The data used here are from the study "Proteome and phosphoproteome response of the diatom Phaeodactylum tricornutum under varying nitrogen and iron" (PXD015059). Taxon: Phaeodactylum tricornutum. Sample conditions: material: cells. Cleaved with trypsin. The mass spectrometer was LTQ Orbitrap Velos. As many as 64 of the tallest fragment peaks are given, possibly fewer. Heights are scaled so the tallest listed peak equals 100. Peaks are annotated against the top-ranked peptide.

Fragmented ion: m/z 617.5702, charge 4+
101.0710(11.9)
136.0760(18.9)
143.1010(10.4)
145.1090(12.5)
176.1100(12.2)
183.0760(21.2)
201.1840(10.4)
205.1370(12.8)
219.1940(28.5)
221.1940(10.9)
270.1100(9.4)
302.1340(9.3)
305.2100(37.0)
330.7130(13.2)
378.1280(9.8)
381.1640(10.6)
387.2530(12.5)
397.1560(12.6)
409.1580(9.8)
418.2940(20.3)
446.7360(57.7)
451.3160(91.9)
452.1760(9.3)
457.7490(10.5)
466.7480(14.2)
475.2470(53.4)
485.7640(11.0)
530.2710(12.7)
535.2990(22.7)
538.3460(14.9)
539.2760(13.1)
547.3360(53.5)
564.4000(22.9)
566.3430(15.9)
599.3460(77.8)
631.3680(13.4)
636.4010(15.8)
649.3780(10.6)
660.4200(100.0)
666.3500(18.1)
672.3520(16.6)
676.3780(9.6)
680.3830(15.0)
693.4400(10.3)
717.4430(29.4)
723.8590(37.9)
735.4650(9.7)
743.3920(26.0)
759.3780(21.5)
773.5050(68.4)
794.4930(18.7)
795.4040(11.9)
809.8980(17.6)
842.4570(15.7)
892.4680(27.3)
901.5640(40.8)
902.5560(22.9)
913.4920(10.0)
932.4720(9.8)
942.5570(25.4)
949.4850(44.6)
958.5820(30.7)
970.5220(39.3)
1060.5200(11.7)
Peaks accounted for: y4 (535.30), y5 +H (672.35), y6 +A (743.39), y7 +V (842.46), y8 +A (913.49), y9 +G (970.52), y9++ (485.76), y12++ +FDV (666.35), y13++ +D (723.86), y14++ +A (759.38), y15++ +T (809.90), b3 +[+42.0106]-SAT (302.13), b2-H2O (183.08), b6-H2O++ (466.75), tag ion (305.21)
Candidate: [+42.0106]-SATDK[+304.2054]TADFDVGAVAHVNFR
Assignment confidence: very strong
Formula: C101[13C]7H167N30[15N]O35
Explained intensity: 21%
Cleavages seen: 11 of 19
Source protein: Uncharacterized protein (PTTT1_LOCUS13127, A0A8J9S3C4)
Species: Phaeodactylum tricornutum
Stretches of unproven order: S1-T3, D4-K5, F9-V11, V17-R20